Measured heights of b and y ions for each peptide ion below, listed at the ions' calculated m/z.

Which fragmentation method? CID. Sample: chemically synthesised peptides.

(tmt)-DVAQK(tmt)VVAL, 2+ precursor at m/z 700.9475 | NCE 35
345.197 10 b1
444.266 5 b2
500.813 34 b5(2+)
515.303 5 b3
528.853 1 y8(2+)
550.347 72 b6(2+)
599.882 100 b7(2+)
635.400 62 b8(2+)
643.361 6 b4
758.534 4 y5
886.592 3 y6
957.629 7 y7
1000.619 1 b5
1056.698 6 y8

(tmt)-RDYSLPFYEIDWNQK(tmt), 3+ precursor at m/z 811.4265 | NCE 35
251.153 3 b2(2+)
376.276 28 y1
386.271 3 b1
402.732 4 y4(2+)
432.742 6 b5(2+)
460.245 1 y5(2+)
481.269 12 b6(2+)
501.298 11 b2
504.334 24 y2
516.787 2 y6(2+)
554.803 24 b7(2+)
581.309 2 y7(2+)
618.377 51 y3
636.335 43 b8(2+)
662.840 6 y8(2+)
664.362 4 b3
700.856 100 b9(2+)
736.375 4 y9(2+)
751.394 7 b4
757.398 92 b10(2+)
784.901 21 y10(2+)
804.457 46 y4
814.912 37 b11(2+)
841.443 3 y11(2+)
864.478 31 b5
884.959 3 y12(2+)
907.951 37 b12(2+)
919.484 60 y5
961.530 2 b6
964.973 23 b13(2+)
966.491 4 y13(2+)
1029.002 15 b14(2+)
1032.568 21 y6
1108.599 14 b7
1161.610 12 y7
1271.662 5 b8
1324.673 4 y8
1400.705 11 b9
1471.742 3 y9
1513.789 5 b10
1568.795 3 y10
1628.816 7 b11

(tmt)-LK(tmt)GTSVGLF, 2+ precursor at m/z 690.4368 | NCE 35
343.254 2 b1
429.794 4 b4(2+)
473.310 19 b5(2+)
522.845 28 b6(2+)
551.355 82 b7(2+)
607.897 100 b8(2+)
623.340 2 y6
700.512 2 b2
858.581 2 b4
945.613 2 b5
1037.619 4 y8
1044.682 2 b6
1101.703 3 b7

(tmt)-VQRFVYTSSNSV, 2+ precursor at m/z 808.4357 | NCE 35
329.239 34 b1
457.297 100 b2
562.327 1 b7(2+)
605.843 2 b8(2+)
613.398 1 b3
649.359 2 b9(2+)
706.380 13 b10(2+)
749.896 12 b11(2+)
757.336 1 y7
760.467 3 b4
859.535 3 b5
1022.598 2 b6
1287.633 1 y11

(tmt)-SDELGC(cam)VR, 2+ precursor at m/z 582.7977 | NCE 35
175.119 7 y1
274.187 2 y2
317.202 6 b1
367.187 2 y6(2+)
432.229 100 b2
434.218 2 y3
491.239 5 y4
561.272 40 b3
604.324 26 y5
674.356 12 b4
731.377 9 b5
733.366 91 y6
848.393 10 y7
891.408 15 b6
990.476 12 b7

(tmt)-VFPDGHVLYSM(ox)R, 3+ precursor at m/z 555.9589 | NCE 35
329.239 3 b1
409.186 7 y3
441.737 72 b6(2+)
461.234 4 y7(2+)
476.307 6 b2
489.745 100 y8(2+)
491.271 72 b7(2+)
547.813 19 b8(2+)
572.250 28 y4
573.360 14 b3
595.785 1 y10(2+)
629.345 6 b9(2+)
669.319 1 y11(2+)
672.861 1 b10(2+)
685.334 67 y5
688.387 81 b4
745.408 26 b5
746.379 19 b11(2+)
784.402 29 y6
882.467 3 b6

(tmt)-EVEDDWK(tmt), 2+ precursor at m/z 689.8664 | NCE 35
359.213 13 b1
376.276 8 y1
458.281 8 b2
562.355 100 y2
587.324 11 b3
677.382 22 y3
702.351 31 b4
792.409 9 y4
817.378 92 b5
921.452 8 y5
1003.457 4 b6
1020.520 10 y6

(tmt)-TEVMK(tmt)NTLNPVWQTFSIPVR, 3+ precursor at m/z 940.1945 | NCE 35
371.240 5 y3
460.260 4 b2
484.324 2 y4
524.317 3 b5(2+)
559.329 3 b3
567.309 2 y9(2+)
571.356 3 y5
581.339 8 b6(2+)
631.863 10 b7(2+)
665.369 2 y11(2+)
688.405 15 b8(2+)
690.369 4 b4
718.425 17 y6
722.391 2 y12(2+)
745.426 100 b9(2+)
778.933 3 y13(2+)
793.952 7 b10(2+)
819.472 10 y7
829.457 10 y14(2+)
843.487 27 b11(2+)
886.478 5 y15(2+)
947.531 7 y8
1000.556 7 b13(2+)
1047.627 2 b5
1051.079 3 b14(2+)
1065.107 2 y16(2+)
1124.614 2 b15(2+)
1130.627 4 y17(2+)
1133.610 20 y9
1161.670 8 b6
1168.130 2 b16(2+)
1180.161 6 y18(2+)
1224.672 2 b17(2+)
1232.679 3 y10
1244.683 4 y19(2+)
1262.718 2 b7
1322.732 6 b19(2+)
1329.731 25 y11
1375.802 4 b8
1443.774 10 y12
1489.845 7 b9
1556.858 2 y13

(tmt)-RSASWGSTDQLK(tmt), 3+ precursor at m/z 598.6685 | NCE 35
237.155 2 b2(2+)
272.674 4 b3(2+)
309.213 1 y3(2+)
316.190 2 b4(2+)
366.726 2 y4(2+)
376.276 42 y1
386.271 3 b1
409.230 3 b5(2+)
437.740 3 b6(2+)
473.303 7 b2
481.256 7 b7(2+)
489.360 25 y2
531.780 10 b8(2+)
544.340 14 b3
582.317 19 y8(2+)
589.294 100 b9(2+)
617.418 44 y3
631.372 3 b4
653.323 31 b10(2+)
661.351 2 y10(2+)
704.867 2 y11(2+)
709.865 21 b11(2+)
732.445 12 y4
817.452 3 b5
833.493 5 y5
874.473 2 b6
920.525 2 y6
961.505 2 b7
977.547 2 y7
1177.580 3 b9

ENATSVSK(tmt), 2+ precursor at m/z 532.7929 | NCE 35
244.093 2 b2
315.130 4 b3
375.732 3 y5(2+)
376.276 25 y1
411.250 2 y6(2+)
416.178 7 b4
463.308 100 y2
468.272 7 y7(2+)
503.210 10 b5
562.376 21 y3
602.278 18 b6
649.408 21 y4
689.310 5 b7
750.456 9 y5
821.493 4 y6

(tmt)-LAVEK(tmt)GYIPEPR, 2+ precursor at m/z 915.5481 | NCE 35
272.172 37 y2
343.254 12 b1
414.291 18 b2
498.267 47 y4
513.360 15 b3
528.845 5 b6(2+)
594.851 31 y8(2+)
610.376 14 b7(2+)
611.351 14 y5
642.402 22 b4
659.372 8 y9(2+)
666.918 28 b8(2+)
708.906 5 y10(2+)
744.425 22 y11(2+)
774.414 6 y6
779.966 23 b10(2+)
828.492 9 b11(2+)
831.436 27 y7
999.660 16 b5
1056.682 8 b6
1188.694 26 y8
1219.745 32 b7
1317.736 20 y9
1332.829 80 b8
1416.805 13 y10
1429.882 1 b9
1487.842 24 y11
1558.925 100 b10
1655.977 3 b11